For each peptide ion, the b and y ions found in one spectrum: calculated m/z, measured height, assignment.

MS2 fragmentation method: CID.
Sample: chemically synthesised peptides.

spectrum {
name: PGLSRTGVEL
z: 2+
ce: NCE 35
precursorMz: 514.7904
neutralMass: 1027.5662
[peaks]
[449.243,999][b9(2+)]  [768.436,270][b8]  [761.415,150][y7]  [931.521,120][y9]  [384.722,100][b8(2+)]
[874.499,90][y8]  [897.479,90][b9]  [268.166,50][b3]  [669.368,40][b7]  [155.081,30][b2]
[261.145,30][y2]  [355.198,30][b4]  [612.346,30][b6]  [674.383,30][y6]  [337.695,10][y6(2+)]
[381.211,10][y7(2+)]  [417.234,10][y4]
}

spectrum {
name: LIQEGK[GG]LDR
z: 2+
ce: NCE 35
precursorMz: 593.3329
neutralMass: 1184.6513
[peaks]
[480.249,999][y7(2+)]  [959.490,779][y7]  [831.432,749][y6]  [702.389,689][y5]  [536.791,539][y8(2+)]
[403.230,300][y3]  [484.277,270][b4]  [355.234,250][b3]  [227.175,200][b2]  [645.368,180][y4]
[290.146,170][y2]  [896.520,160][b7]  [1011.547,160][b8]  [783.436,150][b6]  [541.298,110][b5]
[175.119,90][y1]  [506.277,80][b8(2+)]  [351.698,40][y5(2+)]  [448.764,30][b7(2+)]  [323.188,20][y4(2+)]
[392.222,20][b6(2+)]  [1072.575,20][y8]  [416.220,10][y6(2+)]
}

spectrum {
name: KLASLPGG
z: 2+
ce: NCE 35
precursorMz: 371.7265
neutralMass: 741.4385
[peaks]
[513.340,999][b5]  [230.114,849][y3]  [305.700,100][b6(2+)]  [343.198,100][y4]  [313.223,80][b3]
[334.211,80][b7(2+)]  [400.255,80][b4]  [430.230,60][y5]  [501.267,50][y6]  [667.414,40][b7]
[242.186,30][b2]
}